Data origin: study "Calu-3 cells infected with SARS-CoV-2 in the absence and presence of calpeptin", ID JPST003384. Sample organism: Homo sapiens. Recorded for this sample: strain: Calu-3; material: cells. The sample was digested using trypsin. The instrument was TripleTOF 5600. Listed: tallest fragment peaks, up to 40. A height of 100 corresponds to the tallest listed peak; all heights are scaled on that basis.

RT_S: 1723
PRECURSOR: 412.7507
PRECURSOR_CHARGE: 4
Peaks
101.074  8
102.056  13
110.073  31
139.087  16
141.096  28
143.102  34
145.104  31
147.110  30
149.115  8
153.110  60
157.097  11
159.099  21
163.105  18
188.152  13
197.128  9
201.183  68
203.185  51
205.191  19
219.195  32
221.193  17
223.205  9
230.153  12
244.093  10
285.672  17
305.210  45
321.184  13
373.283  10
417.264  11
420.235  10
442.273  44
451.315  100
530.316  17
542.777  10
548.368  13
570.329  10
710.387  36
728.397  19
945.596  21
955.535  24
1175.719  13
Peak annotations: 451.315 y1 | 442.273 b1 | 570.329 b2 | 285.672 b2++ | 321.184 b3++ | 728.397 b4 | 955.535 b6 | 710.387 b4-H2O | 102.056 imm. E | 110.073 imm. H | 305.210 whole tag
Proposed sequence: [iTRAQ8plex]-HQASINELK[iTRAQ8plex], fairly confident, 90%
Elemental formula: C58[13C]14H122N20[15N]2O21 | Calculated mass: 1646.9565 Da | Share of listed intensity explained: 36% | Backbone bonds with an ion: 6 of 8 | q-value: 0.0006 | Protein: Band 4.1-like protein 1 (EPB41L1, Q9H4G0) | Residues: 507-515 | Taxon: Homo sapiens